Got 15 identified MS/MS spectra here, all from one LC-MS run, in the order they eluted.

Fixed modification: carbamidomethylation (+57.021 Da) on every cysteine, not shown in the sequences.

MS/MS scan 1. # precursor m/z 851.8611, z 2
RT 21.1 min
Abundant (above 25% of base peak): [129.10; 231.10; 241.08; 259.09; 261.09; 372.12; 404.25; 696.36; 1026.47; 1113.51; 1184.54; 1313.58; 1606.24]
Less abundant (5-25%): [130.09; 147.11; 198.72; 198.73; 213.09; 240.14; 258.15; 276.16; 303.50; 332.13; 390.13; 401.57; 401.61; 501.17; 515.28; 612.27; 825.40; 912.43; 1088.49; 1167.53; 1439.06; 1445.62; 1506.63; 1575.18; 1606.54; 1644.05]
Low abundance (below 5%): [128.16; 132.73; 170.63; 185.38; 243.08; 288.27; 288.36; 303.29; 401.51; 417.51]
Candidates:
1. EEMEASNSEYEKEK, probability 99%
Residues whose order the peaks leave open: Y10-E11
What each peak is: 129.10 -> y1-18; 130.09 -> y1-17; 147.11 -> y1; 231.10 -> a2; 241.08 -> b2-18; 243.08 -> EM-18 internal; 258.15 -> y2-18; 259.09 -> b2; 261.09 -> EM internal; 276.16 -> y2; 332.13 -> MEA internal; 372.12 -> b3-18; 390.13 -> b3; 404.25 -> y3; 501.17 -> b4-18; 515.28 -> y4-18; 696.36 -> y5; 825.40 -> y6; 912.43 -> y7; 1026.47 -> y8; 1113.51 -> y9; 1167.53 -> y10-17; 1184.54 -> y10; 1313.58 -> y11

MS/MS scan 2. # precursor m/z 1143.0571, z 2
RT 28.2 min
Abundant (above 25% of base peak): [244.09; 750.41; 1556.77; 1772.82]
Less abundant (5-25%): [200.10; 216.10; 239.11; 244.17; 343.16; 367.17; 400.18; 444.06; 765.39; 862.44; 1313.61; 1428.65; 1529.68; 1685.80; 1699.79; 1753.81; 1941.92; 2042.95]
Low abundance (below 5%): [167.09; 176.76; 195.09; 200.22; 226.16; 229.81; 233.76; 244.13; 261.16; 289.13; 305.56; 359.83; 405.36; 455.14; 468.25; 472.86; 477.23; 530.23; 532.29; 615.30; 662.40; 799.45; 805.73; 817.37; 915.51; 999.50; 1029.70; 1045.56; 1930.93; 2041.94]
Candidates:
1. NEVGLSEPCTANRPVECKPK, probability 90%
Residues whose order the peaks leave open: N1-E2, L5-S6, P8-R13, P14-E16, C17-K18, P19-K20
What each peak is: 216.10 -> a2; 226.16 -> y2-18; 244.09 -> b2; 244.17 -> y2; 289.13 -> CK internal; 343.16 -> b3; 400.18 -> b4; 532.29 -> y4; 1428.65 -> b13; 1556.77 -> y13; 1685.80 -> y14; 1753.81 -> b16; 2041.94 -> b18

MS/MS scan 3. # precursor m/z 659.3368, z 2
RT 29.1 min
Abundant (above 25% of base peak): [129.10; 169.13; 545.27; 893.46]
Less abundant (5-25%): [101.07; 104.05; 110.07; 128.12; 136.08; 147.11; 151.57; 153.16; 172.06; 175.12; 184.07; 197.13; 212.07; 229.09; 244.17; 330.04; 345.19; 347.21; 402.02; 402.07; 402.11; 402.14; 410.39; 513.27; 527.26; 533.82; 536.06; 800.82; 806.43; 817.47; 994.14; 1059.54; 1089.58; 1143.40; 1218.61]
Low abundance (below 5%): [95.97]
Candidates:
1. NNPVSSSSLSTPK, probability 90%
Residues whose order the peaks leave open: P3-V4, S6-T11
What each peak is: 129.10 -> y1-18; 147.11 -> y1; 212.07 -> b2-17; 229.09 -> b2; 244.17 -> y2; 806.43 -> y8; 893.46 -> y9; 1089.58 -> y11

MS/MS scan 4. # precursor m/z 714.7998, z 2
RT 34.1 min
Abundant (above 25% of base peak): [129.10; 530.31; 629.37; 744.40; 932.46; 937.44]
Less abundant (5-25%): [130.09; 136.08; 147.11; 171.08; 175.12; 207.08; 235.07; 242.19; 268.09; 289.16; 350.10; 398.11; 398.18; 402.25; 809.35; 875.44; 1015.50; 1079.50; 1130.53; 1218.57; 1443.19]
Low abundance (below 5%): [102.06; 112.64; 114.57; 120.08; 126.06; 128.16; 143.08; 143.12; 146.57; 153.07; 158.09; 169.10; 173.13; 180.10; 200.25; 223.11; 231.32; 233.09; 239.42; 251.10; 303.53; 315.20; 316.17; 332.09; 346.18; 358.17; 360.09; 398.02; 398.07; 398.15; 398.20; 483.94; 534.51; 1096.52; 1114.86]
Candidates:
1. M[Oxidation]SDM[Oxidation]GMDVQINR, probability 99%
Residues whose order the peaks leave open: M1-S2
What each peak is: 158.09 -> y1-17; 171.08 -> b2-64; 175.12 -> y1; 207.08 -> a2; 235.07 -> b2; 289.16 -> y2; 332.09 -> b3-18; 350.10 -> b3; 402.25 -> y3; 530.31 -> y4; 629.37 -> y5; 744.40 -> y6; 875.44 -> y7; 932.46 -> y8; 1015.50 -> y9-64; 1079.50 -> y9; 1130.53 -> y10-64

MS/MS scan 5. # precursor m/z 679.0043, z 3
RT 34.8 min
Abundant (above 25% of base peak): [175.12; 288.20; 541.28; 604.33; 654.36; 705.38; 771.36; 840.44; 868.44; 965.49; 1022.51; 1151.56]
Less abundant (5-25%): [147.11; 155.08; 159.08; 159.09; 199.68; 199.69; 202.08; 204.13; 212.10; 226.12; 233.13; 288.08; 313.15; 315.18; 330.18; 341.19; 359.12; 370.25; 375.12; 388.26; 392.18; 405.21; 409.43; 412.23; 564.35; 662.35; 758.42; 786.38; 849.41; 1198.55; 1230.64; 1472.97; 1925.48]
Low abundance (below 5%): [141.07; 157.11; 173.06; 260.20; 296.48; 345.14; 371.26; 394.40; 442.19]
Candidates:
1. SNKPNTEIEGPYTSEQLK, probability 99%
Residues whose order the peaks leave open: S1-N2, P4-N5, T6-E7, S14-E15
What each peak is: 147.11 -> y1; 155.08 -> GP internal; 202.08 -> b2; 212.10 -> PN internal; 260.20 -> y2; 313.15 -> b3-17; 330.18 -> b3; 345.14 -> NTE internal; 370.25 -> y3-18; 388.26 -> y3; 442.19 -> PNTE internal; 541.28 -> b5; 604.33 -> y5; 705.38 -> y6; 771.36 -> b7; 868.44 -> y7; 965.49 -> y8; 1022.51 -> y9; 1151.56 -> y10

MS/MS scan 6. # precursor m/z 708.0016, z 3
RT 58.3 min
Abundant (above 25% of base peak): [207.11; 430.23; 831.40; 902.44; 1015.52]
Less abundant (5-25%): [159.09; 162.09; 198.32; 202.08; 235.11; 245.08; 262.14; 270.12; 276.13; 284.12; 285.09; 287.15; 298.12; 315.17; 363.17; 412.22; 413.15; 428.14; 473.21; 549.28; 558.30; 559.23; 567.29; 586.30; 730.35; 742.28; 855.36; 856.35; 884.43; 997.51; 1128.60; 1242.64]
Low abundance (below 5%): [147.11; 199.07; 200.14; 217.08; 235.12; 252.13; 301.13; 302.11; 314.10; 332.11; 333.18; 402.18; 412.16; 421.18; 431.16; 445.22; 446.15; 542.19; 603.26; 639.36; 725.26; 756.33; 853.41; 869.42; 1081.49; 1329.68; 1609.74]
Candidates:
1. SFQWDESNILATYHPADK, probability 99%
Protein: Protein phosphatase inhibitor 2 (G4VPT3) | Position in protein: 26-43 | Taxon: Schistosoma mansoni | Residues whose order the peaks leave open: S1-F2, W4-E6
What each peak is: 147.11 -> y1; 159.09 -> imm W; 199.07 -> ES-18 internal; 202.08 -> SN internal; 207.11 -> a2; 217.08 -> ES internal; 235.11 -> b2; 235.12 -> HP internal; 245.08 -> DE internal; 262.14 -> y2; 276.13 -> FQ internal; 284.12 -> PAD internal; 301.13 -> YH internal; 302.11 -> WD internal; 314.10 -> DES-18 internal; 315.17 -> y3-18; 332.11 -> DES internal; 333.18 -> y3; 363.17 -> b3; 402.18 -> TYH internal; 412.22 -> y4-18; 413.15 -> WDE-18 internal; 421.18 -> HPAD internal; 430.23 -> y4; 431.16 -> WDE internal; 446.15 -> DESN internal; 473.21 -> ATYH internal; 549.28 -> y5-18; 567.29 -> y5; 730.35 -> y6; 831.40 -> y7; 884.43 -> y8-18; 902.44 -> y8; 997.51 -> y9-18; 1015.52 -> y9; 1128.60 -> y10; 1242.64 -> y11; 1329.68 -> y12

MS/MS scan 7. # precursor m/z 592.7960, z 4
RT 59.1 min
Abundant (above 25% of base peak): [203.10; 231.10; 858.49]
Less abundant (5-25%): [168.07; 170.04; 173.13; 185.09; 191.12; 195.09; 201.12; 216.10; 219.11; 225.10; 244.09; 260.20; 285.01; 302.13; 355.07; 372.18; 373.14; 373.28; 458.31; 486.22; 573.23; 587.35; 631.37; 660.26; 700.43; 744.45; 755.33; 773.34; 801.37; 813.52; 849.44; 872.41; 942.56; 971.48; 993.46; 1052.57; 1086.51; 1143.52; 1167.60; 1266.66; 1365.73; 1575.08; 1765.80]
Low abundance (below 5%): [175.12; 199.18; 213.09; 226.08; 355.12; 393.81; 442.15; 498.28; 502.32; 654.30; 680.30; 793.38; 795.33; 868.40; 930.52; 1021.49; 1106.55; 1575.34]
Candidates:
1. TEAFGCHSIVVDGHNIEELLK, probability 99%
Residues whose order the peaks leave open: T1-E2, F4-I9, L20-K21
What each peak is: 173.13 -> SI-28 internal; 191.12 -> AF-28 internal; 195.09 -> GH internal; 201.12 -> SI internal; 203.10 -> a2; 213.09 -> b2-18; 219.11 -> AF internal; 225.10 -> HS internal; 231.10 -> b2; 260.20 -> y2; 302.13 -> b3; 355.12 -> GCH internal; 372.18 -> IEE internal; 373.28 -> y3; 442.15 -> GCHS internal; 486.22 -> NIEE internal; 498.28 -> y8^2; 502.32 -> y4; 631.37 -> y5; 744.45 -> y6; 858.49 -> y7; 1052.57 -> y9; 1167.60 -> y10; 1266.66 -> y11; 1365.73 -> y12

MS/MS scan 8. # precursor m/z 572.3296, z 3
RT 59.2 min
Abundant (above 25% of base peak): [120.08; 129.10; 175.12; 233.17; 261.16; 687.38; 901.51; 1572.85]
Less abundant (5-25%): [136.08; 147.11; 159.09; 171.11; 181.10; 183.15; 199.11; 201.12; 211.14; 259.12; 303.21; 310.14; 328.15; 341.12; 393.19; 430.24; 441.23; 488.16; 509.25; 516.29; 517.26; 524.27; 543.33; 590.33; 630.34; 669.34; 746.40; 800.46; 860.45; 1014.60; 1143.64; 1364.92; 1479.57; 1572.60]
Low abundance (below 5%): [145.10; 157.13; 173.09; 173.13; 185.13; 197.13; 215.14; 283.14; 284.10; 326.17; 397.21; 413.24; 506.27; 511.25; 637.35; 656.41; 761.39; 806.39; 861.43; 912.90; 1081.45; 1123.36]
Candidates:
1. FIIPTEITLPTGEKR, probability 99%
Protein: Actin-related protein 10, arp10 (G4V8Q5) | Position in protein: 36-50 | Taxon: Schistosoma mansoni | Residues whose order the peaks leave open: F1-I2, I3-T5, T11-E13
What each peak is: 120.08 -> imm F; 171.11 -> PT-28 internal; 175.12 -> y1; 181.10 -> PT-18 internal; 183.15 -> IP-28 internal; 197.13 -> IT-18 internal; 199.11 -> PT internal; 211.14 -> IP internal; 215.14 -> IT internal; 233.17 -> a2; 261.16 -> b2; 303.21 -> y2; 310.14 -> PTE-18 internal; 328.15 -> PTE internal; 413.24 -> TLPT internal; 441.23 -> IPTE internal; 590.33 -> y5; 687.38 -> y6; 800.46 -> y7; 901.51 -> y8; 1014.60 -> y9; 1143.64 -> y10

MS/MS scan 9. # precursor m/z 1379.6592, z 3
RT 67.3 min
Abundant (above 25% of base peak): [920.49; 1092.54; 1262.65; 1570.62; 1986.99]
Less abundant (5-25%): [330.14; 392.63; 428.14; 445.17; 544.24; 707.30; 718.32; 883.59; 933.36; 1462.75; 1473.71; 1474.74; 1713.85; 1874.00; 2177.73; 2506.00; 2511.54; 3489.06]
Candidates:
1. SGNADVYENQIPGGQYTNLQFQSYSLGLGDQFENVKR, probability 90%
Residues whose order the peaks leave open: S1-A4, E8-I11, P12-Y24, S25-L26, G27-L28, G29-D30, Q31-R37
What each peak is: 330.14 -> b4; 428.14 -> b5-17; 445.17 -> b5; 544.24 -> b6; 707.30 -> b7; 920.49 -> y7; 933.36 -> b9-17; 1092.54 -> y9; 1262.65 -> y11; 1462.75 -> y13; 1473.71 -> y26^2

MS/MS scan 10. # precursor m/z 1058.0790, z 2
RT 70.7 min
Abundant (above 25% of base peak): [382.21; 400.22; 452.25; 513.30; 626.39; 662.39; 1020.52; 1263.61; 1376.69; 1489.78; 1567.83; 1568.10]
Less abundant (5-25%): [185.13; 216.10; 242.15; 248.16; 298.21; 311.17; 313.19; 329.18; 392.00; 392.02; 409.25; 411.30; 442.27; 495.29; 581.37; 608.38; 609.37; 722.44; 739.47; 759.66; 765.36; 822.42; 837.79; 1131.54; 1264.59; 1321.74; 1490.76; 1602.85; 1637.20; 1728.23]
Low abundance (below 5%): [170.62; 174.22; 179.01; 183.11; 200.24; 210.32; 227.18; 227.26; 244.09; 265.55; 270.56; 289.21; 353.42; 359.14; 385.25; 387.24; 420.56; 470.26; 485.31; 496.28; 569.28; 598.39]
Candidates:
1. ISQLALLINEPTCPIGFTK, probability 99%
Protein: Hepatopoietin-A (A0A3Q0KP79) | Position in protein: 537-555 | Taxon: Schistosoma mansoni | Residues whose order the peaks leave open: I1-Q3, N9-E10, P11-T12, P14-I15, G16-F17, T18-K19
What each peak is: 183.11 -> b2-18; 185.13 -> LA internal; 216.10 -> SQ internal; 227.18 -> LL internal; 242.15 -> QL internal; 244.09 -> NE internal; 248.16 -> y2; 298.21 -> LAL internal; 311.17 -> b3-18; 313.19 -> QLA internal; 329.18 -> b3; 359.14 -> PTC internal; 400.22 -> SQLA internal; 411.30 -> LALL internal; 442.27 -> b4; 452.25 -> y4; 470.26 -> LINE internal; 485.31 -> a5; 495.29 -> b5-18; 496.28 -> b5-17; 513.30 -> b5; 569.28 -> PTCPI internal; 598.39 -> a6; 608.38 -> b6-18; 609.37 -> b6-17; 626.39 -> b6; 662.39 -> y6; 722.44 -> b7-17; 739.47 -> b7; 822.42 -> y7; 1020.52 -> y9; 1131.54 -> y10-18; 1263.61 -> y11; 1376.69 -> y12; 1489.78 -> y13; 1602.85 -> y14

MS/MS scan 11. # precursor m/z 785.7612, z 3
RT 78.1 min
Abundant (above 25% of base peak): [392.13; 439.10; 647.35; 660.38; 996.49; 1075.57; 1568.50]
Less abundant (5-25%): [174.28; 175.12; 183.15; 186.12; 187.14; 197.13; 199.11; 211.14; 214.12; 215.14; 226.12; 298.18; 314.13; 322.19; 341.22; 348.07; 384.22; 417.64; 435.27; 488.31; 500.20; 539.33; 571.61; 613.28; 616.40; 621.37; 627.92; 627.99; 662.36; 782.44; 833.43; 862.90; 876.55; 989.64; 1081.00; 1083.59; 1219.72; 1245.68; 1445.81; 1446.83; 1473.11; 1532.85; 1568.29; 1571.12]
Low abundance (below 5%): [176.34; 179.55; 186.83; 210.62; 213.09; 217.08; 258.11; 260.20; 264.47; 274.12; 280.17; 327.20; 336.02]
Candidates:
1. IPTDADPISPETELFIKDLLK, probability 90%
Residues whose order the peaks leave open: I1-P2, T3-D6, P7-I8, P10-E11, T12-E13, F15-I16, L20-K21
What each peak is: 183.15 -> a2; 187.14 -> y3^2; 211.14 -> b2; 260.20 -> y2; 488.31 -> y4; 613.28 -> b6; 616.40 -> y5; 876.55 -> y7; 989.64 -> y8; 1219.72 -> y10; 1445.81 -> y12; 1446.83 -> y12 isotope; 1532.85 -> y13

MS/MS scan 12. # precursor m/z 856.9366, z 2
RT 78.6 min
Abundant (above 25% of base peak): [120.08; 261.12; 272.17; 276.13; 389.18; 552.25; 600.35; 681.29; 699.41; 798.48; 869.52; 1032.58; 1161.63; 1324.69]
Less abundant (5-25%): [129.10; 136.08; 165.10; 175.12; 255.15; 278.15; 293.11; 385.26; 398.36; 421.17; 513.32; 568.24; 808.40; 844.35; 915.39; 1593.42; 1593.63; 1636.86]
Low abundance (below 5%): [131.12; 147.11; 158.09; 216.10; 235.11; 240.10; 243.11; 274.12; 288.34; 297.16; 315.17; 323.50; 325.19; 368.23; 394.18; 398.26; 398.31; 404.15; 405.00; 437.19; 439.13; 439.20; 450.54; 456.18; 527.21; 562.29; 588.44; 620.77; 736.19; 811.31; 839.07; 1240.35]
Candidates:
1. [Acetyl]-AFQYEYAVVSQIPR, probability 99%
Protein: Dimethylargininase (A0A5K4F1Q9) | Position in protein: 2-15 | Taxon: Schistosoma mansoni | Residues whose order the peaks leave open: A1-F2
What each peak is: 120.08 -> imm F; 136.08 -> imm Y; 158.09 -> y1-17; 175.12 -> y1; 216.10 -> SQ internal; 235.11 -> YA internal; 243.11 -> b2-18; 255.15 -> y2-17; 261.12 -> b2; 272.17 -> y2; 276.13 -> FQ internal; 293.11 -> YE internal; 297.16 -> VSQ-18 internal; 315.17 -> VSQ internal; 368.23 -> y3-17; 385.26 -> y3; 389.18 -> b3; 421.17 -> QYE internal; 439.20 -> FQY internal; 456.18 -> YEY internal; 513.32 -> y4; 527.21 -> YEYA internal; 552.25 -> b4; 568.24 -> FQYE internal; 600.35 -> y5; 681.29 -> b5; 699.41 -> y6; 798.48 -> y7; 844.35 -> b6; 869.52 -> y8; 915.39 -> b7; 1032.58 -> y9; 1161.63 -> y10; 1324.69 -> y11

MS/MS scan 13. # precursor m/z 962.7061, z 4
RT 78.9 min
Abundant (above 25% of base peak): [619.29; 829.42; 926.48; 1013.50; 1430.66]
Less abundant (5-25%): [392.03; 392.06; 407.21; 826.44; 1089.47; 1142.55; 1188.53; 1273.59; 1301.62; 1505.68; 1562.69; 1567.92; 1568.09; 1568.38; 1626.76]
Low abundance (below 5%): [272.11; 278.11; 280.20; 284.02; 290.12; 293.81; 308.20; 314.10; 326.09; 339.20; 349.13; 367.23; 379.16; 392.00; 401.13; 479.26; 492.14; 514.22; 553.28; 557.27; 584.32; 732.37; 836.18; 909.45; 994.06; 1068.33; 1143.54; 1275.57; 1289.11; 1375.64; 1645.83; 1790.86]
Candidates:
1. DTDCITFVHVIEPVYNTPAIGMTMESPPIPDMTR, probability 90%
Protein: Putative universal stress protein (G4VIW9) | Position in protein: 35-68 | Taxon: Schistosoma mansoni | Residues whose order the peaks leave open: D1-C4, I5-H9, P13-I20, M22-T23, P30-D31, M32-R34
What each peak is: 272.11 -> GMT-18 internal; 278.11 -> YN internal; 290.12 -> GMT internal; 308.20 -> PPI internal; 314.10 -> b3-18; 339.20 -> PAIG internal; 379.16 -> YNT internal; 407.21 -> y3; 479.26 -> HVIE internal; 492.14 -> b4; 619.29 -> y5; 732.37 -> y6; 829.42 -> y7; 909.45 -> y8-17; 926.48 -> y8; 1013.50 -> y9; 1089.47 -> b9; 1142.55 -> y10; 1188.53 -> b10; 1273.59 -> y11; 1301.62 -> b11; 1430.66 -> b12; 1505.68 -> y13; 1562.69 -> y14

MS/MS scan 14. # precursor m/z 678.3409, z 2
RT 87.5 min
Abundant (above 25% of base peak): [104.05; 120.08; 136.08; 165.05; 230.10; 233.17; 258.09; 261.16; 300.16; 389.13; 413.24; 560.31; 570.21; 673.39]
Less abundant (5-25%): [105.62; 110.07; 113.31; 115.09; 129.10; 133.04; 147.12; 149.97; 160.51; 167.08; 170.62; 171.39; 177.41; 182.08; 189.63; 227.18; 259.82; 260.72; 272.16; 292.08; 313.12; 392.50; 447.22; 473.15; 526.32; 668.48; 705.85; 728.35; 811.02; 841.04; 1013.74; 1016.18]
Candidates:
1. IFLGEILPCMY, probability 99%
Protein: U5 small nuclear ribonucleoprotein 40 kDa protein (G4VPH0) | Position in protein: 357-367 | Taxon: Schistosoma mansoni | Residues whose order the peaks leave open: I1-F2, L3-E5
What each peak is: 104.05 -> imm M; 120.08 -> imm F; 133.04 -> imm C(cam); 136.08 -> imm Y; 182.08 -> y1; 227.18 -> IL internal; 230.10 -> PC-28 internal; 233.17 -> a2; 258.09 -> PC internal; 261.16 -> b2; 292.08 -> CM internal; 300.16 -> LGE internal; 313.12 -> y2; 389.13 -> PCM internal; 413.24 -> LGEI internal; 447.22 -> FLGE internal; 473.15 -> y3; 560.31 -> b5; 570.21 -> y4; 673.39 -> b6

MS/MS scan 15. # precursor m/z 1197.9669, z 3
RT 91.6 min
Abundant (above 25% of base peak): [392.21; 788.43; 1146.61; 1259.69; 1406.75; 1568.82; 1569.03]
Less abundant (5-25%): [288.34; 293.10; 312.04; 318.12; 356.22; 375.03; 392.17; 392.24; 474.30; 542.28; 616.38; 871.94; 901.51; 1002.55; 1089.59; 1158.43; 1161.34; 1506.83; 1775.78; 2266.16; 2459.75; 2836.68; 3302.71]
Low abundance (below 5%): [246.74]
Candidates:
1. IELLGETATPESIAYLDNGVVFIGSTLGDSQLIR, probability 90%
Protein: DNA damage-binding protein 1 (A0A3Q0KTB3) | Position in protein: 325-358 | Taxon: Schistosoma mansoni | Residues whose order the peaks leave open: I1-L3, L4-V21, G28-D29, S30-R34
What each peak is: 356.22 -> b3; 616.38 -> y5; 788.43 -> y7; 901.51 -> y8; 1002.55 -> y9; 1089.59 -> y10; 1146.61 -> y11; 1259.69 -> y12; 1406.75 -> y13

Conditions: The origin of the sample is Schistosoma mansoni. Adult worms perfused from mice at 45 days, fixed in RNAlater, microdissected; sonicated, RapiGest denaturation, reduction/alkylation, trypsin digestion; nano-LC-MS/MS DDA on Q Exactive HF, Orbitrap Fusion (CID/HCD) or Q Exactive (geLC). Sample details: material: esophageal fragment; time: adult, 45 days after mouse infection. Proteolytic enzyme: trypsin.